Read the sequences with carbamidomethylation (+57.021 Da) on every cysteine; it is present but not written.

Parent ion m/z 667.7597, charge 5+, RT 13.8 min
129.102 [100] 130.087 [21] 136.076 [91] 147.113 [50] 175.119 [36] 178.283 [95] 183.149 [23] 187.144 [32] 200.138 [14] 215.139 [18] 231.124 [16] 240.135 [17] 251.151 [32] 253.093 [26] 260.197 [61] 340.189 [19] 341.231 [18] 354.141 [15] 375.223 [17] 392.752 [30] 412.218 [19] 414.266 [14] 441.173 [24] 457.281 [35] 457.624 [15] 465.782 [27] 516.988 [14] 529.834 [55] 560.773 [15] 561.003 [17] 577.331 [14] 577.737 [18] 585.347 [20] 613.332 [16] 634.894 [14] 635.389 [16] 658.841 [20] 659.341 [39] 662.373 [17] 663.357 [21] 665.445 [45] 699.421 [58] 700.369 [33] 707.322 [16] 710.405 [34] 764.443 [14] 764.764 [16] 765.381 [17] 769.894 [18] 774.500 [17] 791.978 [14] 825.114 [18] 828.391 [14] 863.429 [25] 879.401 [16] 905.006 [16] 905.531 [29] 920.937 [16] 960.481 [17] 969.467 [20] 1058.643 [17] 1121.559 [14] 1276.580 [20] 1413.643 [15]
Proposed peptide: LARPVKHQKPLEPSVQLHSYYYSTHDLK (0.99)
PTMs: none | Formula: C153H236N42O42 | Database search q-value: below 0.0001 | Neutral mass: 3333.762 Da | Stretches of unproven order: L1-R3, P4-K6, H7-Q8, P10-L11, S14-V15, Q16-L17, S19-Y21, T24-H25
Fragment assignments: 129.102 y1-H2O, 130.087 y1-NH3, 136.076 immonium Y, 147.113 y1, 251.151 int LH, 253.093 int HD, 260.197 y2, 341.231 b3, 354.141 int THD, 375.223 y3, 392.752 b7-H2O(2+), 412.218 int PSVQ, 441.173 int STHD, 457.281 b8-NH3(2+), 465.782 b8(2+), 529.834 b9(2+), 561.003 b15(3+), 613.332 y5, 634.894 b11(2+), 665.445 b6, 699.421 b12(2+), 700.369 y6, 707.322 y11(2+), 863.429 y7, 920.937 y15(2+), 960.481 y16-H2O(2+), 969.467 y16(2+), 1058.643 b9, 1276.580 y10, 1413.643 y11

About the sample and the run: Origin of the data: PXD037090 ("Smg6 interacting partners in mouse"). The sample was obtained from Mus musculus. Enzymatic digestion was performed using trypsin. MS instrument: LTQ Orbitrap Elite | fragmentation: HCD.